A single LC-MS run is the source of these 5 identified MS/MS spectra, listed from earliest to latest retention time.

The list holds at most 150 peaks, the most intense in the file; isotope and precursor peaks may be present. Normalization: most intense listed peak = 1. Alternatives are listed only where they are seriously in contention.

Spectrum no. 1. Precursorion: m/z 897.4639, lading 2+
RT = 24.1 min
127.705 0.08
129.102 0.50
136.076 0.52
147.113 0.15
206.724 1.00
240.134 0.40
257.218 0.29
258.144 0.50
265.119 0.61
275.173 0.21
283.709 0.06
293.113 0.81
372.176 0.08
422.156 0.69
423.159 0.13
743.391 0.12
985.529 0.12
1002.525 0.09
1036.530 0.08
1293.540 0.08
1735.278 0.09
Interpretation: YEEIEKEKEDLLQK
Probability correct: 0.90
Identified fragments:
b2 293.113
b3 422.156
a2 265.119
imm(Y) 136.076
y2-NH3 258.144
y1-H2O 129.102
y2 275.173
y1 147.113
b3 M+1 423.159
y8-NH3 985.529
int EEI 372.176

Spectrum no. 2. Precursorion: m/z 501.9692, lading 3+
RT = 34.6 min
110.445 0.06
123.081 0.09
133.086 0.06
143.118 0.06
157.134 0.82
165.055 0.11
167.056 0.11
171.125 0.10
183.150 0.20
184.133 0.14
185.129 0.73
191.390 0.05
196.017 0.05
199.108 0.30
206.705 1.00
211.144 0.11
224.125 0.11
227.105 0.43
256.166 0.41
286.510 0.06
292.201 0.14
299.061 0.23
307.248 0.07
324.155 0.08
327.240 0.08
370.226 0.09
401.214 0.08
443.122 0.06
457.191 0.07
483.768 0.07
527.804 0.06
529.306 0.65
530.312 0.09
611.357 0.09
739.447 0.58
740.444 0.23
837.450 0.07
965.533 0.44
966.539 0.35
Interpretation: ALLAAVPEPIPERK
Probability correct: 0.90
Identified fragments:
a2 157.134
b2 185.129
y4 529.306
y6 739.447
y8 965.533
int LAA 256.166
y8 M+1 966.539
y6 M+1 740.444
int PI-CO 183.150
int PI 211.144
y4 M+1 530.312
y6++ 370.226
int PEP 324.155

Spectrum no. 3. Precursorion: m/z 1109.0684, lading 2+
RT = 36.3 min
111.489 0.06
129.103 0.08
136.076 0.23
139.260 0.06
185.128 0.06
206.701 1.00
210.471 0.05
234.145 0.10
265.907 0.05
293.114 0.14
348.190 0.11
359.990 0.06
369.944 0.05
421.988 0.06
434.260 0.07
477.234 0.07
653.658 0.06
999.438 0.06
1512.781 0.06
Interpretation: ALYEIDKSVATGSDYGLSISK
Probability correct: 0.90
Identified fragments:
imm(Y) 136.076
b3 348.190
y2 234.145
y1-H2O 129.103
y4 434.260
b4 477.234
y15 1512.781
b2 185.128

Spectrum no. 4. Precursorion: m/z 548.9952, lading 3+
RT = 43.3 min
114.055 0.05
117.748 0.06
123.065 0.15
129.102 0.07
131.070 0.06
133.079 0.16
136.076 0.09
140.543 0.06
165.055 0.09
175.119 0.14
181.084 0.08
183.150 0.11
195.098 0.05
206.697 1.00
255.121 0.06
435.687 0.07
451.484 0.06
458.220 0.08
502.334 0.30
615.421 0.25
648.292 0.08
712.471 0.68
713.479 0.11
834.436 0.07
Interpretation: KVSEYLNVPLTIIR
Probability correct: 0.90
Identified fragments:
y6 712.471
y4 502.334
y5 615.421
y1 175.119
y6 M+1 713.479
imm(Y) 136.076
b7 834.436

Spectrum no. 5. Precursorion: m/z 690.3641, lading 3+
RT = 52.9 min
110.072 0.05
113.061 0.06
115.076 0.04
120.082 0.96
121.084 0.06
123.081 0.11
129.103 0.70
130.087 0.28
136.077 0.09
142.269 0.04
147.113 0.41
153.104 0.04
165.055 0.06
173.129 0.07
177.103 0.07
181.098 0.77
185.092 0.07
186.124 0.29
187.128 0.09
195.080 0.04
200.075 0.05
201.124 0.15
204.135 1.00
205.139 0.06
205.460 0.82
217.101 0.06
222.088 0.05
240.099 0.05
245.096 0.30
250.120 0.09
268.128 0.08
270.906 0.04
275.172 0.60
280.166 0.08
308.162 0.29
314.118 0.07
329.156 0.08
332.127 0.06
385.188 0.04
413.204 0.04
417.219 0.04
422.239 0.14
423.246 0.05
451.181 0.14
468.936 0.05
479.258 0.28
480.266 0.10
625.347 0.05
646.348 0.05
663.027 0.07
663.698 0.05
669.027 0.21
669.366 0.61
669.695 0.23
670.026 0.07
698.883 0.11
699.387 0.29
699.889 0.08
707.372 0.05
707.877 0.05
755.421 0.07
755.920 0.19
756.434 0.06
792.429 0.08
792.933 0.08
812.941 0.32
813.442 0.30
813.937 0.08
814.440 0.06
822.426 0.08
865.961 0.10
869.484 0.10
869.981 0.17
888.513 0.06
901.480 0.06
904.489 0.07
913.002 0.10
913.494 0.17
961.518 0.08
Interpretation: M(ox)PSIDIFSRAIETLGFAGK
Probability correct: 0.99
Identified fragments:
y2 204.135
imm(F) 120.082
b2-CH4SO 181.098
y1-H2O 129.103
y3 275.172
y1 147.113
y15++ 812.941
b2 245.096
y15++ M+1 813.442
y2-H2O 186.124
y5 479.258
y1-NH3 130.087
parent-CH4SO+++ 669.027
y16++ M+1 869.981
int SI 201.124
y4 422.239
y13++ 698.883
y17++ 913.002
y16++ 869.484
y2-H2O M+1 187.128
b3-CH4SO 268.128
y8 822.426
y18++ 961.518
y15++ M+2 813.937
int PS 185.092
y14++ 755.421
b3-H2O 314.118
int SI-CO 173.129
y17-NH3++ 904.489
y2 M+1 205.139
a2 217.101
y15++ M+3 814.440
imm(F) M+1 121.084
b3 332.127
y12++ 625.347
y4 M+1 423.246
int PSID 413.204

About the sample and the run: Species: Pyrococcus furiosus. His-tag pulldown on MagneHis beads from lysed cells, acetone precipitation, SDS-PAGE with 23 gel slices, in-gel trypsin digestion, C18 nanoLC, Q Exactive HF DDA Top30; Mascot-merged results per lane. Recorded for this sample: strain: HisOnly; material: His-tag affinity eluate from cell lysate; genotype: plasmid expressing 6xHis-tag only; treatment: pulldown bait: His-tag only (control); time: 12 hours growth; medium: half-strength SME with yeast extract, peptone, pyruvate; setting: 95 °C, anaerobic. Cleavage enzyme: trypsin. Tandem mass spectra were obtained on Q Exactive HF.